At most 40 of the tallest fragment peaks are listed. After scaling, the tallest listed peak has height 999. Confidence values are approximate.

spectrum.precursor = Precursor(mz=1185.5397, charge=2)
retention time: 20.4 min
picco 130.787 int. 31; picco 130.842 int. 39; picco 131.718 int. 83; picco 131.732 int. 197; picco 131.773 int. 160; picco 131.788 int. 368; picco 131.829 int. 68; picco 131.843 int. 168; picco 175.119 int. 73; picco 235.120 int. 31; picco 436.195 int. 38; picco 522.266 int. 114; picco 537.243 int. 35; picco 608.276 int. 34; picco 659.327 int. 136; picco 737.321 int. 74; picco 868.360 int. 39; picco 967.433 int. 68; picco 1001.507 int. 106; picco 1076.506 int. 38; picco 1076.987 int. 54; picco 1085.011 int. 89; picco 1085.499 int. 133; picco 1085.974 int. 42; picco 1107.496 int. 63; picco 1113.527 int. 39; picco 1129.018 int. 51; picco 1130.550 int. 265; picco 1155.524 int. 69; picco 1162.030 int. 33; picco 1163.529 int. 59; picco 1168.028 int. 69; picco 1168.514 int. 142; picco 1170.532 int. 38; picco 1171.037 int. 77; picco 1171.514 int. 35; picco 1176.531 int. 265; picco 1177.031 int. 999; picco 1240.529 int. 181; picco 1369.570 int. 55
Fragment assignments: 175.119 = y1; 522.266 = y4; 659.327 = y5; 1001.507 = y7; 1130.550 = y8; 1085.011 = y18++; 436.195 = b4; 537.243 = b5; 608.276 = b6; 737.321 = b7; 868.360 = b8; 967.433 = b9; 1240.529 = b12; 1369.570 = b13; 1113.527 = y8-NH3; 1107.496 = b11-H2O; 1176.531 = p-H2O++; 1177.031 = p-NH3++; 235.120 = internal PH
Proposed peptide: NSPHTAEMVSADEWRHPYSR
Assignment confidence: high
Modifications: none
Molecular formula: C101H148N32O33S
Calculated mass: 2369.0607 Da
Error: +1.7 ppm
Matched intensity: 58%
Observed mass: 2369.065 Da
Residues the ladder does not order: N1-S2, P3-H4, S10-D12, W14-R15, P17-S19

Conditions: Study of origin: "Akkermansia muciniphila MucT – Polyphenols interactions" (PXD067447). The sample was obtained from Akkermansia muciniphila ATCC BAA-835. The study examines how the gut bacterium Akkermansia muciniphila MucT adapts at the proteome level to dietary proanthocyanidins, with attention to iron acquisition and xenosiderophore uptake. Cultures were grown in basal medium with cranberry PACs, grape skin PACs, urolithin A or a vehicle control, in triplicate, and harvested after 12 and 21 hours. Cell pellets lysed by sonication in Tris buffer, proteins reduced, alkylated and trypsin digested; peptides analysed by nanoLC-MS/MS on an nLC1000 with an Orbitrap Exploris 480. Sample details: strain: MucT (ATCC BAA-835); material: cells; medium: basal medium; treatment: vehicle control; time: 12 h. Protein cleavage by trypsin. Spectra were acquired by HCD fragmentation; the instrument was Orbitrap Exploris 480.